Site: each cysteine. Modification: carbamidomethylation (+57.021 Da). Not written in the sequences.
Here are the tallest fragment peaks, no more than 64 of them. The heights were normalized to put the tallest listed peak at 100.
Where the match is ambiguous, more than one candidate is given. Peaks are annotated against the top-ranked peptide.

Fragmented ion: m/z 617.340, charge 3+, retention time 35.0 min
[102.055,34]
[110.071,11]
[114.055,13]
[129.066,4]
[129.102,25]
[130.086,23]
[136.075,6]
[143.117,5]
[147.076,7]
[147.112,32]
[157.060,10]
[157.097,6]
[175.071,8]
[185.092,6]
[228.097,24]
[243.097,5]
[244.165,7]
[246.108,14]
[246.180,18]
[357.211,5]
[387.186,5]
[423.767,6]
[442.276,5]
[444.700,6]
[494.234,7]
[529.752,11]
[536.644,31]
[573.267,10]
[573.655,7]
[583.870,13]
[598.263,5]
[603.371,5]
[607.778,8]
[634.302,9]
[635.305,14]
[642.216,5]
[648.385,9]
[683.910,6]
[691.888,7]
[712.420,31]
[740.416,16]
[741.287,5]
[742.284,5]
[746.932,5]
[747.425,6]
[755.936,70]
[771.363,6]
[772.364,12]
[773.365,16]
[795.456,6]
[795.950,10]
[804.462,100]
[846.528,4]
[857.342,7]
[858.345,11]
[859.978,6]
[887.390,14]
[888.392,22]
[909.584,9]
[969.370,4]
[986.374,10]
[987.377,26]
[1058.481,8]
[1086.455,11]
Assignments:
ion	m/z
y1	147.112
y2	246.180
y8	909.584
y10²⁺	583.870
y11²⁺	648.385
y12²⁺	683.910
y13²⁺	712.420
y14²⁺	755.936
y15²⁺	804.462
y15³⁺	536.644
b1	114.055
b2	243.097
y1-H2O	129.102
y1-NH3	130.086
y14-H2O²⁺	746.932
y14-NH3²⁺	747.425
y15-H2O²⁺	795.456
y15-NH3²⁺	795.950
y16-H2O²⁺	859.978
int. GA	129.066
int. PS-CO	157.097
int. PS	185.092
E immonium	102.055
Peptide: [+42.0106]-AEPSGAETRPPIRVTVK
Chance of being right: 99%
Next best: n/a
PTMs: acetylation on the N-terminus
Formula: C80H136N24O26
Monoisotopic mass: 1849.0058 Da
Intensity explained: 55%
Source protein: Ubiquilin-4 (UBQLN4, Q9NRR5)
Position in protein: 2-18
Protein's organism: Homo sapiens
Neutral mass: 1848.998 Da
Stretches of unproven order: T8-R9, P10-T15

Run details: Sample origin: Homo sapiens. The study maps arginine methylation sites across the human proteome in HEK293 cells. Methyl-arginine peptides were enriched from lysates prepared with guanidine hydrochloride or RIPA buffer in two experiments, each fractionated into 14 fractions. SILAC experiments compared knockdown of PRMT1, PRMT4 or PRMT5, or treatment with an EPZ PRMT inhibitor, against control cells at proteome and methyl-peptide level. Digestion was done with trypsin. How were the ions fragmented? By HCD.